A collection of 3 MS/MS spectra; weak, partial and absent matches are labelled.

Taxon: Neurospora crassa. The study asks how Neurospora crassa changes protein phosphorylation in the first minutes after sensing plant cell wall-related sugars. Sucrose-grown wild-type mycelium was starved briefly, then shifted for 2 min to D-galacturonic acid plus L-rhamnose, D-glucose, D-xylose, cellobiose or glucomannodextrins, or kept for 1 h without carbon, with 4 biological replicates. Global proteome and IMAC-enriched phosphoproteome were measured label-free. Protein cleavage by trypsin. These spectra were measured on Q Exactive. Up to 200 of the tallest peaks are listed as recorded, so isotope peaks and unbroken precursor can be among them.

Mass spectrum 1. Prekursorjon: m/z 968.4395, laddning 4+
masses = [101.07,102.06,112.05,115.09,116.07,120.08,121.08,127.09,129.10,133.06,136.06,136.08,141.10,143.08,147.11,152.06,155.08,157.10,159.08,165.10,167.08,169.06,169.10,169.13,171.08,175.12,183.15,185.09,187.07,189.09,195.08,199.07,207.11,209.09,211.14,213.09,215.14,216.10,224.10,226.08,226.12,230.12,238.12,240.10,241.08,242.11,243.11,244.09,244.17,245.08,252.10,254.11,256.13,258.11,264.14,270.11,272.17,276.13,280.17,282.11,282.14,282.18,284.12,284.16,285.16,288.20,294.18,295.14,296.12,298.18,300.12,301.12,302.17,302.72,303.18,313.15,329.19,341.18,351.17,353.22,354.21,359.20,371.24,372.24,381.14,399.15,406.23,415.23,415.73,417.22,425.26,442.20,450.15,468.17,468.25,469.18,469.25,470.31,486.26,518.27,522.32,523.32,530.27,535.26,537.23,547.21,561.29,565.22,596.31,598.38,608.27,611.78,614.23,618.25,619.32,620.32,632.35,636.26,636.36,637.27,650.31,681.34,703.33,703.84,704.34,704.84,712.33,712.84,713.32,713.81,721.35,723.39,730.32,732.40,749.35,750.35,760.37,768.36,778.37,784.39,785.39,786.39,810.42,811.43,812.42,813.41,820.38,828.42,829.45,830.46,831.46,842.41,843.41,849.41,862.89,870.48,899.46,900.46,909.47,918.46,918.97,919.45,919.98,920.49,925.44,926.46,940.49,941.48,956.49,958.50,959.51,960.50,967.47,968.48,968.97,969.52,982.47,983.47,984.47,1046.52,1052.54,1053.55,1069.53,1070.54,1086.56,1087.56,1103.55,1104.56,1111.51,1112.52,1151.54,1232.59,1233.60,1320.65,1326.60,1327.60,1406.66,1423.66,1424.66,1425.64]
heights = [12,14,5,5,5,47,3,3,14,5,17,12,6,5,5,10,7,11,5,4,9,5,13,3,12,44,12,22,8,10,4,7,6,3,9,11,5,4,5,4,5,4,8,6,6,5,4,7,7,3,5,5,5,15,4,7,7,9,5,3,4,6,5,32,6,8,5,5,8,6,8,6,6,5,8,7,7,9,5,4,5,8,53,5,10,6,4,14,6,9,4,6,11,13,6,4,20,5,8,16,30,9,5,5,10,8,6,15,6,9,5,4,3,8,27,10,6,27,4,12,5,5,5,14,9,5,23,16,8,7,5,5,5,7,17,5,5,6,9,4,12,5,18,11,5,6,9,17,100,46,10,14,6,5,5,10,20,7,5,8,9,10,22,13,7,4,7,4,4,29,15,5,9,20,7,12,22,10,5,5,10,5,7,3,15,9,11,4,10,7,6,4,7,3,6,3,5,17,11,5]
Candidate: GIGNM(+15.99)MLRSTLPS(+79.97)PPSS(+79.97)PSSSSTTSFQEPLTTNQR with an M+1 precursor - 0.15 / GIGNM(+15.99)MLRS(+79.97)TLPS(+79.97)PPSSPSSSSTTSFQEPLTTNQR with an M+1 precursor - 0.05 / GIGNM(+15.99)MLRST(+79.97)LPS(+79.97)PPSSPSSSSTTSFQEPLTTNQR with an M+1 precursor - 0.05
Localization is not certain.
Fragment assignments under the best match: immonium Q 101.07; immonium E 102.06; immonium F 120.08; immonium F iso1 121.08; y(1) 175.12; internal-PPS-H2O 264.14; internal-PPS 282.14; internal-STL-H2O 284.16; internal-STL-H2O iso1 285.16; internal-STL 302.17; y(2) 303.18; y(7)-H2O++ 406.23; y(7)++ 415.23; y(7)++ iso1 415.73; y(3) 417.22; internal-QEPL 468.25; y(4) 518.27; b(10)-H2O++ 530.27; y(9)-NH3++ 535.26; y(5) 619.32; y(5) iso1 620.32; y(6) 732.40; y(7)-NH3 812.42; y(7) 829.45; y(7) iso1 830.46; y(7) iso2 831.46; y(8)-H2O 940.49; y(8)-NH3 941.48; y(8) 958.50; y(8) iso1 959.51; y(9)-NH3 1069.53; y(9) 1086.56; y(9) iso1 1087.56; y(10) 1233.60; y(11) 1320.65

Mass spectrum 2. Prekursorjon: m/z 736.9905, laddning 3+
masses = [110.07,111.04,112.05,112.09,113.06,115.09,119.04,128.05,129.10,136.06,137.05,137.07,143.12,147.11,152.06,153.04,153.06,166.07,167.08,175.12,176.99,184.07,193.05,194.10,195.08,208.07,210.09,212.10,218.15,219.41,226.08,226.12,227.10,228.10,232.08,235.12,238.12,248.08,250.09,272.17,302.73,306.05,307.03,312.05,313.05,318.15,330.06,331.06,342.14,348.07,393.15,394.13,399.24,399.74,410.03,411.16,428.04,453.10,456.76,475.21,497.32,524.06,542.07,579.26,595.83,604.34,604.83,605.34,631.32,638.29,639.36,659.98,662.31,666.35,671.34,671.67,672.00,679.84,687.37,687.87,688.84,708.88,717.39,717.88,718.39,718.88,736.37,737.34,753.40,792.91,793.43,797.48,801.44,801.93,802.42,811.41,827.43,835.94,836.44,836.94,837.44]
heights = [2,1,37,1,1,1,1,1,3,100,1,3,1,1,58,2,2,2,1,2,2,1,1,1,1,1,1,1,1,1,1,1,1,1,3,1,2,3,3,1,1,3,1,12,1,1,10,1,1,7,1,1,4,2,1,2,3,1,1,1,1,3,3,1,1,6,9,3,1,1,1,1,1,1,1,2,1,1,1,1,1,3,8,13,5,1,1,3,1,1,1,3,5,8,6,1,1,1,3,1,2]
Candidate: S(+79.97)GTNS(+79.97)PAPEPQANGSRPKPR with an M+1 precursor - 0.55 / SGT(+79.97)NS(+79.97)PAPEPQANGSRPKPR with an M+1 precursor - 0.20
Localization is not certain.
Fragment assignments under the best match: immonium R-NH3 112.09; y(1) 175.12; b(3)-H3PO4 228.10; y(2) 272.17; b(4)-H3PO4 342.14; y(7)++ 399.24; y(7)++ iso1 399.74; y(4) 497.32; y(11)-NH3++ 595.83; y(11)++ 604.34; y(13)-NH3++ 708.88; y(13)++ 717.39; y(13)++ iso1 717.88; y(13)++ iso2 718.39; y(7) 797.48; y(15)++ 801.44; y(16)-H3PO4++ 835.94; y(16)-H3PO4++ iso1 836.44; y(16)-H3PO4++ iso2 836.94

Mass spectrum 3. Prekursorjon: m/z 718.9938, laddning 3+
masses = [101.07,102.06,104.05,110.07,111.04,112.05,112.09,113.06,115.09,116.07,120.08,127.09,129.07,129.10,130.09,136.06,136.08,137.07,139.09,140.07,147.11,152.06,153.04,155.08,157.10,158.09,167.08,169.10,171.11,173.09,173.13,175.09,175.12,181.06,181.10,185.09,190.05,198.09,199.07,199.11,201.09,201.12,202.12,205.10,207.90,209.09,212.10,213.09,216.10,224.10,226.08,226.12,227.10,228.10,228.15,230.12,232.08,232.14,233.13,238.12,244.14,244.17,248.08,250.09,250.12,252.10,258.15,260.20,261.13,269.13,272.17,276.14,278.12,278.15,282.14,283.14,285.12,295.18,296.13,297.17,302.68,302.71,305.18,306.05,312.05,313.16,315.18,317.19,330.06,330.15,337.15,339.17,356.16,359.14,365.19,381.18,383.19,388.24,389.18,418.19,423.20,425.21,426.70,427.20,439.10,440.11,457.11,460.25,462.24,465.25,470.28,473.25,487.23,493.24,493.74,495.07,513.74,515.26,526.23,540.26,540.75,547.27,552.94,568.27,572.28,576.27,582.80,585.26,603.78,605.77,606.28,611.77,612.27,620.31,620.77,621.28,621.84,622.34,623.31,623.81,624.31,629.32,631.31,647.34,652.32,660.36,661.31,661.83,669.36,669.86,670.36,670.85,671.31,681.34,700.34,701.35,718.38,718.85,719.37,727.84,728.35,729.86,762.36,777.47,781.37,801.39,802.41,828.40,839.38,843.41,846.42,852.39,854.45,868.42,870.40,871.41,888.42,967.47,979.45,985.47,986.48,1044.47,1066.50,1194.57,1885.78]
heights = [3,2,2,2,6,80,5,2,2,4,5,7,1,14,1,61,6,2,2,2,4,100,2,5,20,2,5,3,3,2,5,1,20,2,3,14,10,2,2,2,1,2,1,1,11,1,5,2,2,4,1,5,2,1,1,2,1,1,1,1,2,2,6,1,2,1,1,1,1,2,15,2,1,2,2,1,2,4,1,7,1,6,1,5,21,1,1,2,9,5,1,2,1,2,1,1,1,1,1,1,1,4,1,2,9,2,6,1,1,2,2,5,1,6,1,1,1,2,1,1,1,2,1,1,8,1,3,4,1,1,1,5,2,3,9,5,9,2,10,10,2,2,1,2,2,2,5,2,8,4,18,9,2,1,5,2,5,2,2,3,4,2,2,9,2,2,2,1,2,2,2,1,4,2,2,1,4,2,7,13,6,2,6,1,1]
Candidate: unidentified